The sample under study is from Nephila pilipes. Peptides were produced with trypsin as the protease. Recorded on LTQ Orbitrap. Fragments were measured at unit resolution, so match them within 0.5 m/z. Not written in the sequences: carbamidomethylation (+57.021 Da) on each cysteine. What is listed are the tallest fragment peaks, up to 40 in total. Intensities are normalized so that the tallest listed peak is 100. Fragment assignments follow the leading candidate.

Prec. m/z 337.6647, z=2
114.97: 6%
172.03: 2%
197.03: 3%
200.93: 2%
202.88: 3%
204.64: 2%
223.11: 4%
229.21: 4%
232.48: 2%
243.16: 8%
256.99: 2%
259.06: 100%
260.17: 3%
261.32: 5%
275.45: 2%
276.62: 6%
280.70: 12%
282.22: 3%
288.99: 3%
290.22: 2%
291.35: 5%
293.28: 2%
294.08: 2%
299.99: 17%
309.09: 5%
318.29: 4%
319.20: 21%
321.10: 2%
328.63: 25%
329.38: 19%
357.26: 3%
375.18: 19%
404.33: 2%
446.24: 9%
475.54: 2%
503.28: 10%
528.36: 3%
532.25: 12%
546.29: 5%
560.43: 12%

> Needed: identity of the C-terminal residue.
Lysine [K].

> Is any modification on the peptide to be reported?
The answer is no.

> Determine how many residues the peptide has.
It contains 10 residues.

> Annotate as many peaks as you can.
328.63 = prec-H2O++; 375.18 = y5; 560.43 = y8; 280.70 = y8++; 503.28 = y7; 446.24 = y6; 243.16 = y3-H2O; 261.32 = y3; 318.29 = y4; 229.21 = b4; 528.36 = b9; 357.26 = b6; 282.22 = b5-H2O

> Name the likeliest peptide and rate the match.
* GGGGAGGGGK (almost certain, 99%)

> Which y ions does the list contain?
y3, y4, y5, y6, y7 and y8.

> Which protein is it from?
Uncharacterized protein (NPIL_72651, A0A8X6JY26), residues 272 to 281.

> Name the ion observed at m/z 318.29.
The ion observed at m/z 318.29 is y4. It represents the last 4 residues (GGGK), charge 1+.

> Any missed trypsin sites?
Zero missed sites.